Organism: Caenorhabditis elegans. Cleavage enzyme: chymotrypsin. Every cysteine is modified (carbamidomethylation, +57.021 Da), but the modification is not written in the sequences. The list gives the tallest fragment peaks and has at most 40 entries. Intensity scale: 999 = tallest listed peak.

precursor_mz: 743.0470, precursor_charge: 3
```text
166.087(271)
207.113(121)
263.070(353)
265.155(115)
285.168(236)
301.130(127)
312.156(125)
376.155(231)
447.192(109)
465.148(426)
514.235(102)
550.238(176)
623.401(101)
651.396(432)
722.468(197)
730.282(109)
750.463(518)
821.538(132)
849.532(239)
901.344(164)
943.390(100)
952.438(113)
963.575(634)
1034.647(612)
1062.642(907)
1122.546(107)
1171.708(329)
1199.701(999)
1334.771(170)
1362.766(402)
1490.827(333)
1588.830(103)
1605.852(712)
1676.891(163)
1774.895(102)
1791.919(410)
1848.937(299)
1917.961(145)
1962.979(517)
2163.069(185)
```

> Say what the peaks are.
166.087,y1 +F
265.155,y2 +V
285.168,b3 +AGR
651.396,b7
750.463,b8 +V
849.532,b9 +V
963.575,b10 +N
1062.642,b11 +V
1199.701,b12 +H
1362.766,b13 +Y
1490.827,b14 +Q
1605.852,b15 +D
1676.891,b16 +A
1791.919,b17 +D
1848.937,b18 +G
1962.979,b19 +N
1588.830,b15-NH3
1774.895,b17-NH3
623.401,a7
722.468,a8
821.538,a9
1034.647,a11
1171.708,a12
1334.771,a13
301.130,int(HY)

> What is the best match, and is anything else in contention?
AGRPVGLVVNVHYQDADGNVF
Confidence in the match: 0.99

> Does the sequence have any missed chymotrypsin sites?
After L7 and Y13; 2 in total.